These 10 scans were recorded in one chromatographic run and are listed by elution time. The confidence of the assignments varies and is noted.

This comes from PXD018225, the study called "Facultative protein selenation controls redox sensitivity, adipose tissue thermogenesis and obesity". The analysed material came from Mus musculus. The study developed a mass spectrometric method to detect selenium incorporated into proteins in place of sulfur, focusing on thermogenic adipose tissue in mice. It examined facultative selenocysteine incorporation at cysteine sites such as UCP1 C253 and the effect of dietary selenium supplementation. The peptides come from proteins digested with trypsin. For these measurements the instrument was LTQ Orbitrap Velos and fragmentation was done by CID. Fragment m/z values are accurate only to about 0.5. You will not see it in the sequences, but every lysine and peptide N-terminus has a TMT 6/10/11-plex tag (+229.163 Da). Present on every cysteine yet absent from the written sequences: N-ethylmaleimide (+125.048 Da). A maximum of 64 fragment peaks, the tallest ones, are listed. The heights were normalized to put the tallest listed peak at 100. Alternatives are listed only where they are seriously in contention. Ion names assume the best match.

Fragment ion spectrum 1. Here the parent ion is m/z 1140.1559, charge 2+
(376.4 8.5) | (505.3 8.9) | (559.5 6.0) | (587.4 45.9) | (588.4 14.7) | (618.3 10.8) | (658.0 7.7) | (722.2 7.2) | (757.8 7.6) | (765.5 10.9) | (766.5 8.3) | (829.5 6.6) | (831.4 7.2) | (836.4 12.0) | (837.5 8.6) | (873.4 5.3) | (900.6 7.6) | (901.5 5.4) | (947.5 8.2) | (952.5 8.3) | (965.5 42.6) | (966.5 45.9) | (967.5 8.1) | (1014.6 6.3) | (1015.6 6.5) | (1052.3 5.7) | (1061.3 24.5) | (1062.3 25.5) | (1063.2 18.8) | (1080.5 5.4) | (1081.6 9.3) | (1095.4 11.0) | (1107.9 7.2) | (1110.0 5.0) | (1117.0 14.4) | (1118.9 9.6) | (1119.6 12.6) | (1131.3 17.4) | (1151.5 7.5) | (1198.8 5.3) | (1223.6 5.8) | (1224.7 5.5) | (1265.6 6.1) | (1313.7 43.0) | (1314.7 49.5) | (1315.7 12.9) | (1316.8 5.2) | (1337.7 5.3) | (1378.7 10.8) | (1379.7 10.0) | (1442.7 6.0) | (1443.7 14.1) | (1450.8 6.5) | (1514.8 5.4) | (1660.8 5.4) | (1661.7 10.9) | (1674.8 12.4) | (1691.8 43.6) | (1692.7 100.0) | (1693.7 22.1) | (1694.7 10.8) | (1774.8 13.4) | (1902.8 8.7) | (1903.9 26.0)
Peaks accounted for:
mz,ion
587.4,b1
1691.8,y13
1313.7,b8
965.5,y6
1131.3,p-NH3++
588.4,b1 M+1
1674.8,y13-NH3
836.4,y5
765.5,y4
1378.7,y10
618.3,y3
1379.7,y10 M+1
505.3,y2
376.4,y1
947.5,y6-H2O
900.6,b4
1151.5,y8
1014.6,b5
1442.7,b9
1080.5,y7
1660.8,b11
901.5,b4 M+1
1198.8,b7
Plausible peptides:
1. KPSENLADEAFLEK selected as M+1 | likely
2. KPSEN(+0.98)LADEAFLEK | unlikely
The extra dalton could be deamidation or an isotope peak.
Protein: Uncharacterized aarF domain-containing protein kinase 2 (Adck2, Q6NSR3)
Position in protein: 255-268
Organism: Mus musculus
Measured neutral mass: 2278.297 Da (M+1 peak)

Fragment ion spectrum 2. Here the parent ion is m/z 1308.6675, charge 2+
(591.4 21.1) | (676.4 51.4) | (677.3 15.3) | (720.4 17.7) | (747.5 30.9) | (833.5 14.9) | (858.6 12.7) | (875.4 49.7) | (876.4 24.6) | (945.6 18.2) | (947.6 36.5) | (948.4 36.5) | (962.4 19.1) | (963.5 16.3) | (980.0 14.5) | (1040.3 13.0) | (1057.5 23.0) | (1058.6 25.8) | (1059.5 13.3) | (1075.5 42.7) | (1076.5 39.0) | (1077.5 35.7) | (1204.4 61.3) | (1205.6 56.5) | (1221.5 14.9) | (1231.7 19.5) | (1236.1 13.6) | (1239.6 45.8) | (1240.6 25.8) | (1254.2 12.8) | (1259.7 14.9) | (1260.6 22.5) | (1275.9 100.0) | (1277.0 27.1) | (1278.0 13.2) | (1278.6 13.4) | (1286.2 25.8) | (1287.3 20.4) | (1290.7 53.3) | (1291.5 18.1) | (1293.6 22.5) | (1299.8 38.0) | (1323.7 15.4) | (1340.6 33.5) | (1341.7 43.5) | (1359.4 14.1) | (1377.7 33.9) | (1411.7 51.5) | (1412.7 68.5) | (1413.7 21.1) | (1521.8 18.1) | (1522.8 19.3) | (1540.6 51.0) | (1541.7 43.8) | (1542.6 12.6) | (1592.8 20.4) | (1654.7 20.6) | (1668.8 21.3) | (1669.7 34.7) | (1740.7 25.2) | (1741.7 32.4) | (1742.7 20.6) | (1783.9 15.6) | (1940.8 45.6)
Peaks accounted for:
mz,ion
1204.4,b9
1205.6,b9 M+1
1411.7,y10
676.4,b4
1540.6,y11
875.4,b6
1239.6,y8
1541.7,y11 M+1
1075.5,b8
947.6,y6
1340.6,y9
1741.7,y13 M+1
747.5,b5
1058.6,b8-NH3 or y7-H2O
1240.6,y8 M+1
1740.7,y13
876.4,b6 M+1
1057.5,b8-H2O
1668.8,b13
591.4,y3
1522.8,b12-NH3 or y11-H2O
962.4,b7
945.6,b7-NH3
1521.8,b12-H2O
720.4,y4
1323.7,y9-NH3
677.3,b4 M+1
833.5,y5
Plausible peptides:
1. ESTEAQSLEATYENLEQSK selected as M+1 | confident
Calculated monoisotopic mass: 2614.3016 Da
Intensity explained: 48%
Protein: MIA SH3 domain ER export factor 2 (Mia2, H3BKH2)
Position in protein: 117-135
Organism: Mus musculus
Measured neutral mass: 2615.320 Da (M+1 peak)

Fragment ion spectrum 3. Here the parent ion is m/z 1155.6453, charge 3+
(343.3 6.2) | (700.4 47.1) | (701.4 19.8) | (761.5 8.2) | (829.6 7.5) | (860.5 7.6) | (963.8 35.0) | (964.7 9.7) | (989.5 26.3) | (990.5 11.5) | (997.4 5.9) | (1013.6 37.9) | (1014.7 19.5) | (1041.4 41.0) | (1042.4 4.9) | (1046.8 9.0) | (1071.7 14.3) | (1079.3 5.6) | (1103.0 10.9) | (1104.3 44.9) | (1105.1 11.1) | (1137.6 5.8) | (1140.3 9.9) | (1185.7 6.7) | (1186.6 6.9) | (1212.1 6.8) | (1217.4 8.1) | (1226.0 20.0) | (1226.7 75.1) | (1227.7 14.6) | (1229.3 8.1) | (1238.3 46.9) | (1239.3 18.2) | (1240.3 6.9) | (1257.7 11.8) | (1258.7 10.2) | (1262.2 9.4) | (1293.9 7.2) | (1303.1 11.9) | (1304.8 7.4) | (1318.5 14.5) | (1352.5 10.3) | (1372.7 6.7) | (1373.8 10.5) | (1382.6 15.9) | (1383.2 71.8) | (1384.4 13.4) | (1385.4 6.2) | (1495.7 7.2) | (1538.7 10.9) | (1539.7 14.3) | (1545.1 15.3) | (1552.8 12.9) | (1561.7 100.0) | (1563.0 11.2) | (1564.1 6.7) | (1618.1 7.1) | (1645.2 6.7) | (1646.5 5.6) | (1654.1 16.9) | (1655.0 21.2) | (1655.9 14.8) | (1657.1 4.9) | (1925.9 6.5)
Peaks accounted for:
mz,ion
1561.7,y24++
1383.2,b21++
700.4,y4
1238.3,y18++
1104.3,b16++
1041.4,y24+++
1013.6,y7
963.8,y13++
989.5,b7
1226.0,b18++
701.4,y4 M+1
1014.7,y7 M+1
1545.1,b24++
1318.5,b20++
1071.7,y15++
1552.8,y24-NH3++ or y24-H2O++
1303.1,y19++
1257.7,y9
990.5,b7 M+1
1538.7,b12
1373.8,b21-H2O++
1352.5,y20++
1258.7,y9 M+1
1140.3,y16++
1046.8,b15++
761.5,b5
1229.3,y18-H2O++
860.5,b6
829.6,y5
1304.8,b10-H2O
1495.7,b23++
1293.9,y19-H2O++
1185.7,b9
1372.7,y10
1925.9,y13
343.3,b1
997.4,b23+++
Plausible peptides:
1. LPSSFVEPVHSEPVKDEDALEPQVK selected as M+1 | confident
Calculated monoisotopic mass: 3462.8855 Da
Intensity explained: 69%
Protein: A-kinase anchor protein 1, mitochondrial (Akap1, O08715)
Position in protein: 256-280
Organism: Mus musculus
Measured neutral mass: 3463.914 Da (M+1 peak)

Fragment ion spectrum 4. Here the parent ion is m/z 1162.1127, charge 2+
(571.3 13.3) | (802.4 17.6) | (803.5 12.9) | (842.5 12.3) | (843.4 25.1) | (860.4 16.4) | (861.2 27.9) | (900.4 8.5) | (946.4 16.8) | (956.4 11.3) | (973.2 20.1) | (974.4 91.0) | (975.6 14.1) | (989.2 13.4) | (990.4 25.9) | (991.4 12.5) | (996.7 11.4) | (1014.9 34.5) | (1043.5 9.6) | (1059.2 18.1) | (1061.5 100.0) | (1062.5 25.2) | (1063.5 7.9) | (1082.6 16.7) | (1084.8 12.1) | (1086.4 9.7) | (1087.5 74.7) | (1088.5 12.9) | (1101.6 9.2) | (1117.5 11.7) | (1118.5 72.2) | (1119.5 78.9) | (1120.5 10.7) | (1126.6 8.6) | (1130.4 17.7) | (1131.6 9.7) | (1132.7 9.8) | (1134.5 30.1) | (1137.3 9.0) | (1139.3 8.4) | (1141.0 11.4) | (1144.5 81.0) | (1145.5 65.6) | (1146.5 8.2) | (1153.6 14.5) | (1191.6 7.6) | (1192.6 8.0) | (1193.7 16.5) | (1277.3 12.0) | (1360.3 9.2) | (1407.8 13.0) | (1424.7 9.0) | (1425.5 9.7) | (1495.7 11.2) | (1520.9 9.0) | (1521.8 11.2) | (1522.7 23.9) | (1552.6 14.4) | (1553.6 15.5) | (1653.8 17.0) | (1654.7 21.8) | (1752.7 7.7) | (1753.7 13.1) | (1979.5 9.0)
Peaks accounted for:
mz,ion
1654.7,y17 M+1
1653.8,y17
1553.6,y16 M+1
1552.6,y16
571.3,b3
1495.7,y15
1132.7,y12
1425.5,y14 M+1
1520.9,b12
1424.7,y14
900.4,y10-H2O
1752.7,y18
1191.6,b9
Plausible peptides:
1. DLLVTGAYEITDQ(+0.98)SGGAGGLR | likely
Measured neutral mass: 2322.211 Da

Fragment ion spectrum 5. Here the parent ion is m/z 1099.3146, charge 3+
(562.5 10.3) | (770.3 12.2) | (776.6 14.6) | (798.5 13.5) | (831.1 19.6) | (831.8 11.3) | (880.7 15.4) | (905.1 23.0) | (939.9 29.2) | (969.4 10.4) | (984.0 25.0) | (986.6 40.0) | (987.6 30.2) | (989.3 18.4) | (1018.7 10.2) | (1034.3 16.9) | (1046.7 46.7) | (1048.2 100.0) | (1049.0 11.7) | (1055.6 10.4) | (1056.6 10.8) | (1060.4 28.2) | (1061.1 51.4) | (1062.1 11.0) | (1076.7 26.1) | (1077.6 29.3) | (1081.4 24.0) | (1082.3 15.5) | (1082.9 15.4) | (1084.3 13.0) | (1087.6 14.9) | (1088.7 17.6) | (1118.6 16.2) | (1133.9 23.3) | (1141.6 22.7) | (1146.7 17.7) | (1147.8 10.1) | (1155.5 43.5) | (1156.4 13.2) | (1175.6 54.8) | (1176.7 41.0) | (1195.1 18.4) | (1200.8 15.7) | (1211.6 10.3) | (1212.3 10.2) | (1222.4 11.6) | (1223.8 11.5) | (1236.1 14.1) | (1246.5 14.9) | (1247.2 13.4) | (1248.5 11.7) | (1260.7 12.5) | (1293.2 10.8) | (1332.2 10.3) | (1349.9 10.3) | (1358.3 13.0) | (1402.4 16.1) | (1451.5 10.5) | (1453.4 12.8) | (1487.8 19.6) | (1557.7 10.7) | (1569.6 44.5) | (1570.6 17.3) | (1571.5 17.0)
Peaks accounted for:
mz,ion
1048.2,b13++
1175.6,b6
1061.1,y16++
1155.5,b15++
1176.7,b6 M+1
986.6,y7
987.6,y7 M+1
939.9,b11++
1487.8,y12
831.1,b9++
1118.6,y17++
1200.8,y9
1087.6,y8
1247.2,y19++
1358.3,b19-H2O++
1211.6,y18++
Plausible peptides:
1. SKEAWDAGKFASEITPITISVK selected as M+1 | confident
Calculated monoisotopic mass: 3293.9047 Da
Intensity explained: 39%
Protein: Acetyl-CoA acetyltransferase, mitochondrial (Acat1, Q8QZT1)
Position in protein: 219-240
Organism: Mus musculus
Measured neutral mass: 3294.922 Da (M+1 peak)

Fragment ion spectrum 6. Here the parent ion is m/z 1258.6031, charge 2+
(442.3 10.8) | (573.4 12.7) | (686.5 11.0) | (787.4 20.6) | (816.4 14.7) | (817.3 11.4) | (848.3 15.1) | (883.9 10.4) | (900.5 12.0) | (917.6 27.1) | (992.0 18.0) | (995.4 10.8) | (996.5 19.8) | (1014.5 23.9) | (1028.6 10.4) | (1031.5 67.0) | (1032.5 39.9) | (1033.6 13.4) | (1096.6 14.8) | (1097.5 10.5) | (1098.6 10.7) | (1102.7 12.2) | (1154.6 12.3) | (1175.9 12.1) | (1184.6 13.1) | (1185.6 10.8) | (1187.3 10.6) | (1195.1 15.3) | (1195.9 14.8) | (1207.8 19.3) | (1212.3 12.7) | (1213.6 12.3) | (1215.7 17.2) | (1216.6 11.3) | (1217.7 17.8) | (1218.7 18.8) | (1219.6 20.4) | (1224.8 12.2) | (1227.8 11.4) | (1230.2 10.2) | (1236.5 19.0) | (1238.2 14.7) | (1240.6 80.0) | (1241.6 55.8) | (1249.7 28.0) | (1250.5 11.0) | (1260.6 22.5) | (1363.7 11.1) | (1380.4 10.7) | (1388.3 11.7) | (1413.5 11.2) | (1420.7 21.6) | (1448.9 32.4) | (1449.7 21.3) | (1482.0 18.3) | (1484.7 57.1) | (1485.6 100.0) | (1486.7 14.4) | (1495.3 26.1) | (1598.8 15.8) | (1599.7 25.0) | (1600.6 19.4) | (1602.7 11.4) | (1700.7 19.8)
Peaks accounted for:
mz,ion
1240.6,y10
1031.5,b8
1484.7,y12
1241.6,y10 M+1
1032.5,b8 M+1
917.6,b7
1014.5,b8-NH3
1598.8,y13
848.3,y6
1096.6,y8
816.4,b6
900.5,b7-NH3
995.4,y7
1097.5,y8 M+1
Plausible peptides:
1. SSSPNNTNPFGSTFCFGLQR selected as M+1 | possible
2. SSSPNNTN(+0.98)PFGSTFCFGLQR | unlikely
3. SSSPNNTNPFGSTFCFGLQ(+0.98)R | unlikely
The extra dalton could be deamidation or an isotope peak.
Protein: Phagosome assembly factor 1 (Phaf1, Q922R1)
Position in protein: 371-390
Organism: Mus musculus
Measured neutral mass: 2515.192 Da (M+1 peak)

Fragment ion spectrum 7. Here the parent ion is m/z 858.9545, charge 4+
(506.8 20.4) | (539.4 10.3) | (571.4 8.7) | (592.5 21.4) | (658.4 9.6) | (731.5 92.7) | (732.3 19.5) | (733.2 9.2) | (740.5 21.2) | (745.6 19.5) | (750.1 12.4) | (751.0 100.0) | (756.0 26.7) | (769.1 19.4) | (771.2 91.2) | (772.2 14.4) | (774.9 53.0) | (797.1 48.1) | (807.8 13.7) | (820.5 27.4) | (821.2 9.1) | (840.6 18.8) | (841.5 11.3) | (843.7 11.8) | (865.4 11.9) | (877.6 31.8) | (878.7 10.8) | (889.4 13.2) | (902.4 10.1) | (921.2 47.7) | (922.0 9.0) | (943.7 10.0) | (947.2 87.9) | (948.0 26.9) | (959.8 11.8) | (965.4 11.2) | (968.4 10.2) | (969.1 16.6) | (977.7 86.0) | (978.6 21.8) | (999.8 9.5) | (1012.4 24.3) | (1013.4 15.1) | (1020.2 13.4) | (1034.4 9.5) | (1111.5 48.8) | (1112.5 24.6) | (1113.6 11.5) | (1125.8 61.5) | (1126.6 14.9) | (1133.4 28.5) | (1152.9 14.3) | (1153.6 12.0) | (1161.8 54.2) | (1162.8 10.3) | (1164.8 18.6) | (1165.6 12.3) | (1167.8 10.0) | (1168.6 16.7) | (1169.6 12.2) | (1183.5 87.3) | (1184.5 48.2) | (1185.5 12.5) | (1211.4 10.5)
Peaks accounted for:
mz,ion
731.5,b12-H2O++
771.2,y8++
947.2,b16++
1183.5,y7
977.7,y12++
1125.8,b17++
1161.8,y16++
774.9,y16+++
1111.5,b8
1184.5,y7 M+1
797.1,b13++
921.2,y11++
877.6,y10++
1133.4,y15++
1112.5,b8 M+1
1012.4,b7
740.5,b12++
840.6,b14++
1168.6,b9
1013.4,b7 M+1
1169.6,b9 M+1
865.4,b6
1211.4,y17++
539.4,y2
Plausible peptides:
1. GYEN(+0.98)GNFVGPTIISNVKPSMTCYK | likely
2. GYENGN(+0.98)FVGPTIISNVKPSMTCYK | unlikely
The site of the modification is ambiguous.
Protein: Methylmalonate-semialdehyde/malonate-semialdehyde dehydrogenase [acylating], mitochondrial (Aldh6a1, Q9EQ20)
Position in protein: 392-415
Organism: Mus musculus
Measured neutral mass: 3431.789 Da

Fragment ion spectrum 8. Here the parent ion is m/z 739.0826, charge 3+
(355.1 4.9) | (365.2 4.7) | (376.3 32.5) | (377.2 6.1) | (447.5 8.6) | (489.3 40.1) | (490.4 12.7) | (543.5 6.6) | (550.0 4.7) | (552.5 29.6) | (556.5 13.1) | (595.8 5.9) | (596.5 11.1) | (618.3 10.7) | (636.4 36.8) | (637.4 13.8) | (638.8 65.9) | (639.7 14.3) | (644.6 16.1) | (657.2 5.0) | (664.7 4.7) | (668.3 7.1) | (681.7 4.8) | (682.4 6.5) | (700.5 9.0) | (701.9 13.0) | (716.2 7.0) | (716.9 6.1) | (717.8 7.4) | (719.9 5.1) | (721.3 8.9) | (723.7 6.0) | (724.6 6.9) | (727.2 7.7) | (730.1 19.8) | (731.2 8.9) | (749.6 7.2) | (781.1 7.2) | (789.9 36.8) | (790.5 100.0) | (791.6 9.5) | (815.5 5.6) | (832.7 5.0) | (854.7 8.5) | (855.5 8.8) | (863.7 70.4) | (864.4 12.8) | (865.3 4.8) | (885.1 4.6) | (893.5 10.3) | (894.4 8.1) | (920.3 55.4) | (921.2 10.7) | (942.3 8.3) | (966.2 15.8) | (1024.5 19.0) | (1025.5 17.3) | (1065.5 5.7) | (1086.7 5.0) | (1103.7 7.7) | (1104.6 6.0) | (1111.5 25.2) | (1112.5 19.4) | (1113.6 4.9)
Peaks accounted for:
mz,ion
863.7,y12++ or b13++
920.3,b14++
489.3,y2
789.9,b12++
636.4,y3
376.3,y1
552.5,y7++
1111.5,b8
1112.5,b8 M+1
1024.5,b7
637.4,y3 M+1
556.5,b8++
490.4,y2 M+1
893.5,b6
854.7,y12-H2O++ or b13-H2O++
942.3,y14++
1103.7,y7
749.6,y4
377.2,y1 M+1
1104.6,y7 M+1
Plausible peptides:
1. TGTLQYMSPEQLFLK selected as M+1 | confident
Calculated monoisotopic mass: 2213.2172 Da
Intensity explained: 47%
Protein: Interferon-induced, double-stranded RNA-activated protein kinase (Eif2ak2, Q03963)
Position in protein: 412-426
Organism: Mus musculus
Measured neutral mass: 2214.226 Da (M+1 peak)

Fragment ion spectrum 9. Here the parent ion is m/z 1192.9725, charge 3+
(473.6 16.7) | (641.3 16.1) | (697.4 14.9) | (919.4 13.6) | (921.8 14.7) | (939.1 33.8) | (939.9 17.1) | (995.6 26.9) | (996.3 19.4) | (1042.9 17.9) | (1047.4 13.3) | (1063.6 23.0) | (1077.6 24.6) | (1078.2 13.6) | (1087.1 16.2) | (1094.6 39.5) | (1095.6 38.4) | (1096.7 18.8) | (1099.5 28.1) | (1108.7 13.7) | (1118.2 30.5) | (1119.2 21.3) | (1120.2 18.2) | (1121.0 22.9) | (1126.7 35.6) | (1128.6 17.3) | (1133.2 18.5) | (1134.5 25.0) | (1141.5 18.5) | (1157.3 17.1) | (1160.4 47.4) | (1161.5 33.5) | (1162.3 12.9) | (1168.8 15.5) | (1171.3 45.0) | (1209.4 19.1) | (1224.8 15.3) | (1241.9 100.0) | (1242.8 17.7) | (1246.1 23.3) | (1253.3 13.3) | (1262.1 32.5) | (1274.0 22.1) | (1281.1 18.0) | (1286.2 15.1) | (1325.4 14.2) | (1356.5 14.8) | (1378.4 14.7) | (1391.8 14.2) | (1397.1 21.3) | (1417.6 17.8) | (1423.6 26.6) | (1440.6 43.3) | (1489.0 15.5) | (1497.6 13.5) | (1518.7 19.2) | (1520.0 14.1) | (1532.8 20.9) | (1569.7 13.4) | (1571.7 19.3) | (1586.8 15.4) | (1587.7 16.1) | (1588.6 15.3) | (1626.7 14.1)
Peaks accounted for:
mz,ion
1241.9,b18++
1440.6,b21++
1094.6,y10
1126.7,b16++
939.1,b13++
995.6,b14++
1423.6,y13
1077.6,y10-NH3 or b15++
1209.4,y11
1281.1,b19-H2O++
1587.7,y14 M+1
1489.0,b22++
1586.8,y14
697.4,y7
Plausible peptides:
1. EEFKQEVEGTAGLLYVDDPNWPGIGVVR selected as M+1 | probable
Calculated monoisotopic mass: 3574.8713 Da
Intensity explained: 30%
Protein: Pyridoxal-dependent decarboxylase domain-containing protein 1 (Pdxdc1, Q99K01)
Position in protein: 497-524
Organism: Mus musculus
Measured neutral mass: 3575.896 Da (M+1 peak)

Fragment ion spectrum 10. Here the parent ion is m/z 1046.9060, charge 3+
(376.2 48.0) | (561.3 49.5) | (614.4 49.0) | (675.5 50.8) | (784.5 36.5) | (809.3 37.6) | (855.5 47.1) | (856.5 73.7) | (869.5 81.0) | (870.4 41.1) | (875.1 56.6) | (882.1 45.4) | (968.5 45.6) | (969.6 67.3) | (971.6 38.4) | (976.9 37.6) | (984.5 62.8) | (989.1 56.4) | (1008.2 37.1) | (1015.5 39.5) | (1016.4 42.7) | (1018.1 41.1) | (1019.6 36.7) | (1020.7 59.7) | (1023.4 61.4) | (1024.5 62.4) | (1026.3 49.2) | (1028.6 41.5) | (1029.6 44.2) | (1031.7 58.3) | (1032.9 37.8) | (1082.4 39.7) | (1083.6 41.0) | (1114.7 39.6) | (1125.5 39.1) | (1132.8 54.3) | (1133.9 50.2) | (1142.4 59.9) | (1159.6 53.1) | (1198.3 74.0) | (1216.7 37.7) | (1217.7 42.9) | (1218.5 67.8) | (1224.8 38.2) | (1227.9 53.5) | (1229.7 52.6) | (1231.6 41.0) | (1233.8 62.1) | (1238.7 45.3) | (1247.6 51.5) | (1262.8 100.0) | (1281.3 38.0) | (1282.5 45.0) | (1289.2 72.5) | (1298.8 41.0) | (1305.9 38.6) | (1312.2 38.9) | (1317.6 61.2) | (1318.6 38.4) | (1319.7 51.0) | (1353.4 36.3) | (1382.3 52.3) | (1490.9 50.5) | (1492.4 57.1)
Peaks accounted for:
mz,ion
1262.8,y22++
1289.2,b22++
1317.6,b23++
1142.4,y19++
1229.7,b10
561.3,y4
614.4,b4
376.2,y1
855.5,b7
968.5,b8
1217.7,y10
1028.6,y17++
1231.6,b21++
809.3,y14++
784.5,b6
1353.4,b24++
Plausible peptides:
1. VAVDGLALNFYEGQITSFLGHN(+0.98)GAGK selected as M+1 | possible
2. VAVDGLALNFYEGQITSFLGHNGAGK selected as M+2 | possible
The extra dalton could be deamidation or an isotope peak.
Protein: Phospholipid-transporting ATPase ABCA1 (Abca1, P41233)
Position in protein: 914-939
Organism: Mus musculus
Measured neutral mass: 3137.696 Da (M+1 peak)